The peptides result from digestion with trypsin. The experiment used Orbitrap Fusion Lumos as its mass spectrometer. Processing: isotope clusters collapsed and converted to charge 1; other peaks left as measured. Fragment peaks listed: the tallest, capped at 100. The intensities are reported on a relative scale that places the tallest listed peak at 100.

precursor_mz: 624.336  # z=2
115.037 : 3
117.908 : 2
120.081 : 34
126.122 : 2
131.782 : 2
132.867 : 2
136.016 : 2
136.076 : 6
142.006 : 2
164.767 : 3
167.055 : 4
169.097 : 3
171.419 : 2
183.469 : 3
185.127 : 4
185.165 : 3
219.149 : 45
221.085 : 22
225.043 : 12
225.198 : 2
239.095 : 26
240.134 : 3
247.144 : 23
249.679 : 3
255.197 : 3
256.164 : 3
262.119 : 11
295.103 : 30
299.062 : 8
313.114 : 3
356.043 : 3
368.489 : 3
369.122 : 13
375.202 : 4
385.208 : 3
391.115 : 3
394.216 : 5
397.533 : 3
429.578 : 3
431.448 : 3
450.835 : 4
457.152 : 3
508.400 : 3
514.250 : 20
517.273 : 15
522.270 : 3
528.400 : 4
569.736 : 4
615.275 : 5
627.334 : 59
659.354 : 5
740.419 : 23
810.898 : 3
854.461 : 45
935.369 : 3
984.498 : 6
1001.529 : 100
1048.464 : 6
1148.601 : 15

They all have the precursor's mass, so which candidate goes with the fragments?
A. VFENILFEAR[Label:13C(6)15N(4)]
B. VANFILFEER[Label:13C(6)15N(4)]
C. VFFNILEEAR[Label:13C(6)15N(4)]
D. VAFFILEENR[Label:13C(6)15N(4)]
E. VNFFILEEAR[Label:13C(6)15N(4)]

Option C, VFFNILEEAR[Label:13C(6)15N(4)]. Matched b and y fragment ions: 6 for A, 2 for B, 11 for C, 2 for D and 7 for E.

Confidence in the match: very strong, 99%
Ion assignments:
m/z 1001.529: y8
m/z 627.334: y5
m/z 854.461: y7
m/z 219.149: a2
m/z 120.081: imm F
m/z 740.419: y6
m/z 247.144: b2
m/z 514.250: y4
m/z 1148.601: y9
m/z 262.119: internal-FN
m/z 984.498: y8-17
m/z 394.216: b3
m/z 375.202: internal-FNI
m/z 185.127: y1
m/z 522.270: internal-FFNI
m/z 385.208: y3
m/z 256.164: y2